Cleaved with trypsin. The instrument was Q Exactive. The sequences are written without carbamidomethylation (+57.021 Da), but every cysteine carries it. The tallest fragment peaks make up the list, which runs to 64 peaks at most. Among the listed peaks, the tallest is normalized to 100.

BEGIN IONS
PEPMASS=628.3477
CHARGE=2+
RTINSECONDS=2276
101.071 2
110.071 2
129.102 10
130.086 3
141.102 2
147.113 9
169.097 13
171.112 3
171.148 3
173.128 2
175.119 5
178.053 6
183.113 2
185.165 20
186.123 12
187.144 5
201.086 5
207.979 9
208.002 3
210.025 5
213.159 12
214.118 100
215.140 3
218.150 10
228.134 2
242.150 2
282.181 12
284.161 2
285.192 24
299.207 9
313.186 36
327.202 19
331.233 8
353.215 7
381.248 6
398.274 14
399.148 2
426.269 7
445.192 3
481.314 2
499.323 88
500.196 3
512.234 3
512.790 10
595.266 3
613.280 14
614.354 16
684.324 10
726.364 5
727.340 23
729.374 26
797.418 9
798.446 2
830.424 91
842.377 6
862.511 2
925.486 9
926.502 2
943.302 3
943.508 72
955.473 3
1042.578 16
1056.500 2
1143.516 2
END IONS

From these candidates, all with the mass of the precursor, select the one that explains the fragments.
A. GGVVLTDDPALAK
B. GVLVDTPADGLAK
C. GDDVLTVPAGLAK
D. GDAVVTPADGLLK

A. b and y ions that find a matching peak: 12 for A, 3 for B, 4 for C and 1 for D.

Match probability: 0.99
Annotation:
129.102 → y1-H2O
130.086 → y1-NH3
141.102 → int. PA-CO
147.113 → y1
169.097 → int. PA
185.165 → int. VL-CO
186.123 → a3
187.144 → int. LT-CO
213.159 → int. VL
214.118 → b3
215.140 → int. LT
218.150 → y2
282.181 → int. PAL
285.192 → a4
313.186 → b4
331.233 → y3
353.215 → int. PALA
398.274 → a5
399.148 → int. DDPA
426.269 → b5
445.192 → int. LTDD
499.323 → y5
512.790 → y10-H2O^2+
614.354 → y6
729.374 → y7
830.424 → y8
943.508 → y9
1042.578 → y10